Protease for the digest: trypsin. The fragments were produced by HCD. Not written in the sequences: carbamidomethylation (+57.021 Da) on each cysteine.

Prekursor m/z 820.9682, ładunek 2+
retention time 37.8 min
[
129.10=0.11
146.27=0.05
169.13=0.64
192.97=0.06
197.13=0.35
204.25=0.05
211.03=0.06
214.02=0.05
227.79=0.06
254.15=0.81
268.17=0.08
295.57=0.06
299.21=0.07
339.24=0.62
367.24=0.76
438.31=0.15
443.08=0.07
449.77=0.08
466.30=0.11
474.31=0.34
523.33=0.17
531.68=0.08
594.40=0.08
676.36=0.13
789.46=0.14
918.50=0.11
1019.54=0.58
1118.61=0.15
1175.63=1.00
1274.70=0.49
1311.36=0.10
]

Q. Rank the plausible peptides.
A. PVGLVGVTELSDAQKK
Estimated probability: 99%

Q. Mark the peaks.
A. y(1)-H2O 129.10 | a(2) 169.13 | b(2) 197.13 | b(3) 254.15 | a(4) 339.24 | b(4) 367.24 | a(5) 438.31 | b(5) 466.30 | y(4) 474.31 | b(6) 523.33 | y(6) 676.36 | y(8) 918.50 | y(9) 1019.54 | y(10) 1118.61 | y(11) 1175.63 | y(12) 1274.70

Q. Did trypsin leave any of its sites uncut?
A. 1 (after K15).

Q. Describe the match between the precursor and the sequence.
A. We calculate m/z 820.9645, so the error is +4.5 ppm.

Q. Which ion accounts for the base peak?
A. m/z 1175.63 is assigned as y(11), that is, the last 11 residues (GVTELSDAQKK), charge 1+.

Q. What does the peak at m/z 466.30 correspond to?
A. m/z 466.30 is due to b(5), that is, the first 5 residues (PVGLV), charge 1+.